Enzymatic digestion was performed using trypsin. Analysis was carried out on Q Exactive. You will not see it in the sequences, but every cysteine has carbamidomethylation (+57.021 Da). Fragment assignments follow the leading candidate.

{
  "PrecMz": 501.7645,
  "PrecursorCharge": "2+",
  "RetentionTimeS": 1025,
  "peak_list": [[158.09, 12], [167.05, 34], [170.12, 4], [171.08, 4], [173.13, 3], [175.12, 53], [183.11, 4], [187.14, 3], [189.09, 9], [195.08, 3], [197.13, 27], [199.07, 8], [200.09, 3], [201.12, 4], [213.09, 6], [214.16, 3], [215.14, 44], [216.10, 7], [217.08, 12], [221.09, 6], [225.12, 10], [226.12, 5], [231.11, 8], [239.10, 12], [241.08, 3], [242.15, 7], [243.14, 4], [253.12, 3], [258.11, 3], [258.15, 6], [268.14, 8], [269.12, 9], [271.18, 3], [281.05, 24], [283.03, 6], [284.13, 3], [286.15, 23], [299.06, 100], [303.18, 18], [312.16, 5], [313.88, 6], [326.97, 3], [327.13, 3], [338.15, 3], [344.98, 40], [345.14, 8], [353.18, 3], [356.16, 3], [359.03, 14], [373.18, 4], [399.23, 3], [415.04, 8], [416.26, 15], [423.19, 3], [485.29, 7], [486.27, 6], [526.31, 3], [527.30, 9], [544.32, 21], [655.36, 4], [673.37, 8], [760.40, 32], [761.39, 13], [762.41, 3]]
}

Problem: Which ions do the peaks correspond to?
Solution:
y1-NH3: 158.09
y1: 175.12
a2: 215.14
b2-H2O: 225.12
b2: 243.14
y2-NH3: 286.15
y2: 303.18
b3-H2O: 312.16
y3-NH3: 399.23
y3: 416.26
y4-H2O: 526.31
y4-NH3: 527.30
y4: 544.32
y5-H2O: 655.36
y5: 673.37
y6: 760.40

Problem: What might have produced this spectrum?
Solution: ELSEQIQR
Reliability: near certain, 99%

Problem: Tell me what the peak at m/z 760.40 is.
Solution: The ion observed at m/z 760.40 is y6. It represents the last 6 residues (SEQIQR), charge 1+.

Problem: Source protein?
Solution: Ezrin (EZR, P15311), residues 364 to 371.